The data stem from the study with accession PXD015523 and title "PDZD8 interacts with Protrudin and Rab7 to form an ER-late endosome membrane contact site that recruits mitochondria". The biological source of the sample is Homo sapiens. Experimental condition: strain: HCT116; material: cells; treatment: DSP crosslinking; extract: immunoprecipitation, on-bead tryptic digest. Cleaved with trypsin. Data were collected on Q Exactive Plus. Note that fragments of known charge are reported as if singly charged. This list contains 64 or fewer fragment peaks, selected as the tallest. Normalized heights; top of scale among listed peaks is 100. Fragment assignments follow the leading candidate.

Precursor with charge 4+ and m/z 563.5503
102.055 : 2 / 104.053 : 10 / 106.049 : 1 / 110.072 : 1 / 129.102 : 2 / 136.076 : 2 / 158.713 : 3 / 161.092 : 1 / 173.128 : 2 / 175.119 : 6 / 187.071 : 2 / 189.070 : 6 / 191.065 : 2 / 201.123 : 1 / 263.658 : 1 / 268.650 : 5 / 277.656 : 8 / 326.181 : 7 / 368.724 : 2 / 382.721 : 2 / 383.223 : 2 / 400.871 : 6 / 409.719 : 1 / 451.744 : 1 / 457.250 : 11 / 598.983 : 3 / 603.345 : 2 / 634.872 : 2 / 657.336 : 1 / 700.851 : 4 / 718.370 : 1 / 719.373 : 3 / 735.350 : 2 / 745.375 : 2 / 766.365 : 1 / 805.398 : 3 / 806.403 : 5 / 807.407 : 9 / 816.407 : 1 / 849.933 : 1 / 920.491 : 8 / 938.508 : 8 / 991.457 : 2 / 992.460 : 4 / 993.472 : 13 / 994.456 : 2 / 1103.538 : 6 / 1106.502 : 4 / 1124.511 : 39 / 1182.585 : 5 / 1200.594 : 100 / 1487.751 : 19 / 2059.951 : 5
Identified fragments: 102.055 -> immonium E | 173.128 -> internal-IS-CO | 175.119 -> y1 | 201.123 -> internal-IS | 268.650 -> b5-H2O^2 | 277.656 -> b5^2 | 326.181 -> b6^2 | 382.721 -> b7^2 | 400.871 -> y11^3 | 457.250 -> b4 | 598.983 -> y17^3 | 657.336 -> y12^2 | 700.851 -> y13^2 | 920.491 -> b9-H2O | 938.508 -> b9 | 1103.538 -> y10 | 1182.585 -> y11-H2O | 1200.594 -> y11 | 1487.751 -> y14
Leading candidate: RAQTPPISSLPTSPSDEVGRR
Confidence in the match: fairly high
Alternative assignments: none in contention
Elemental formula: C94H159N31O33
Monoisotopic mass: 2250.1717 Da
Intensity explained: 60%
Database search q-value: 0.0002
Protein match: Probable E3 ubiquitin-protein ligase HERC1 (HERC1, Q15751)
Location: 2698-2718
Precursor neutral mass: 2250.172 Da
Order taken from the database: R1-T4, T12-R20